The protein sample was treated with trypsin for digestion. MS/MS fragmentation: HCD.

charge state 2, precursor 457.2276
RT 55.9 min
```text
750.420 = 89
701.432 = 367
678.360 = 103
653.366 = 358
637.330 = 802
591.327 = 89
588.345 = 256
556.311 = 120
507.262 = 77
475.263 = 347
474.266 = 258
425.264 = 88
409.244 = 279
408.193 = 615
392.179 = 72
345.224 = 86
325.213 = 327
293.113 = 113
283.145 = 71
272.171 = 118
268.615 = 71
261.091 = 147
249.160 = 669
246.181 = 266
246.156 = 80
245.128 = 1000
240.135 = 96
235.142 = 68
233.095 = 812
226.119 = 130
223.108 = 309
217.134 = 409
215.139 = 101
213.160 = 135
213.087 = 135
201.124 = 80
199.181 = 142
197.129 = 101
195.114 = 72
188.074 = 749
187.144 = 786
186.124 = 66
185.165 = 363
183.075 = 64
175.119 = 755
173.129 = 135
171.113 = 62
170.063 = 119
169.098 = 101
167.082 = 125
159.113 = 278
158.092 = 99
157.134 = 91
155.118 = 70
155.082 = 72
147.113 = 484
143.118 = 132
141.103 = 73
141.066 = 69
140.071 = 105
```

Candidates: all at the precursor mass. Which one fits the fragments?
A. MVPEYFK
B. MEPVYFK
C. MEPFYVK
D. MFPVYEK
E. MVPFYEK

C; MEPFYVK.

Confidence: secure, 98%
Fragment annotation:
a2: 233.095
y1: 147.113
y5: 653.366
y3: 409.244
y2: 246.181
b2: 261.091
y4: 556.311